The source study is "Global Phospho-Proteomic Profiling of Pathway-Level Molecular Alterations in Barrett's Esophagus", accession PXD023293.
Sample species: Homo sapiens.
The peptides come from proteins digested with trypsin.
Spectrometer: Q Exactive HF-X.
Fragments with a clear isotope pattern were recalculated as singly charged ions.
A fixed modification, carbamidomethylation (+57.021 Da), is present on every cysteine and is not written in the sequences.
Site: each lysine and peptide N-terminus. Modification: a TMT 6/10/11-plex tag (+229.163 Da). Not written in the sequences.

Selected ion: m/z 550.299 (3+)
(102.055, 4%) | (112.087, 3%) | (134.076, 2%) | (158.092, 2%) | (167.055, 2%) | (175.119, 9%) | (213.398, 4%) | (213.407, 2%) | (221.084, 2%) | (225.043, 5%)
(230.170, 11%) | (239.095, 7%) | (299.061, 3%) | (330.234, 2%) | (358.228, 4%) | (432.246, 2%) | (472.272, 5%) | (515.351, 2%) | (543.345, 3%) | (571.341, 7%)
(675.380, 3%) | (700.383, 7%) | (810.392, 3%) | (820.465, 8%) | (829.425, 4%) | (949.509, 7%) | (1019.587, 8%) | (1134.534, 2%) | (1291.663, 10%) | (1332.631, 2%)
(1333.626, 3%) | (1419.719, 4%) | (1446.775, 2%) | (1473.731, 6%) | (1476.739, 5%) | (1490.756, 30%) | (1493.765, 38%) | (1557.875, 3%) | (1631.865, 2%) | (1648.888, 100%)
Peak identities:
- 102.055: immonium E
- 112.087: immonium R-NH3
- 158.092: y1-NH3
- 175.119: y1
- 230.170: tag ion
- 330.234: a1
- 358.228: b1
- 472.272: b3
- 515.351: y2-NH3
- 543.345: a4
- 571.341: b4
- 675.380: y3-NH3
- 700.383: b5
- 820.465: y4
- 829.425: b6
- 949.509: y5
- 1291.663: y9
- 1648.888: precursor
Possible peptides:
#1 QGGVEEQCKR 99%
Mods: only the fixed ones
Molecular formula: C62[13C]8H119N19[15N]2O22S
Bond coverage: 6 of 9
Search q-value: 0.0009
Stretches of unproven order: Q7-K9